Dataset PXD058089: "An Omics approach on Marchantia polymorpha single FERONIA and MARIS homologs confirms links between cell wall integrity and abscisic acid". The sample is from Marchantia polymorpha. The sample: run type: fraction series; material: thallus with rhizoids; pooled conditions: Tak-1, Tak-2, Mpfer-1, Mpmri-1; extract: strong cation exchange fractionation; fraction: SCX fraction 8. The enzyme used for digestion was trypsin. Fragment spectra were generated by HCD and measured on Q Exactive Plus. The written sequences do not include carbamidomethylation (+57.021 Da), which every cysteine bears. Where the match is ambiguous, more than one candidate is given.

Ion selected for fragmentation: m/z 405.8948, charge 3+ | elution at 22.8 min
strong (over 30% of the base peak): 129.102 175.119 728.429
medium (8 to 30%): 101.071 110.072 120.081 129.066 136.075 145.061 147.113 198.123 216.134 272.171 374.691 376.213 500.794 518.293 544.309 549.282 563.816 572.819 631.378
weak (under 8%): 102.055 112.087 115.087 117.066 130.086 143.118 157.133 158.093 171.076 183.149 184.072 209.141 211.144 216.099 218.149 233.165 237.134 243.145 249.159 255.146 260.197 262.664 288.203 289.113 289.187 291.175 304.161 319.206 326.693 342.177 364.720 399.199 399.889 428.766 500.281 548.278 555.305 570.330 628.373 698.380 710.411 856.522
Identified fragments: y1 +R = 175.119; y2 +E = 304.161; y4 +LT = 518.293; y5 +L = 631.378; y6 +P = 728.429; y6^2 = 364.720; y7 +K = 856.522; y7^2 = 428.766; y9^2 +GS = 500.794; y10^2 +S = 544.309; y11^2 +G = 572.819; b2 +AG = 129.066; b3 +S = 216.099; b8 = 698.380; y1-NH3 = 158.093; y4-H2O = 500.281; y11-H2O^2 = 563.816; a2 = 101.071; prec-H2O^3 = 399.889; int GS-CO = 117.066; int GS = 145.061; int PL-CO = 183.149; int SK-H2O = 198.123; int PL = 211.144; int SK = 216.134; int GSGS = 289.113; imm E = 102.055; imm R-NH3 = 112.087
Putative peptide: AGSGSKPLLTER
Reliability: very strong, 99%
Error: +0.6 ppm
Explained intensity: 54%
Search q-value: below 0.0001
Protein's organism: Marchantia polymorpha
Measured neutral mass: 1214.663 Da
Order not shown by the fragments: G4-S5, L9-T10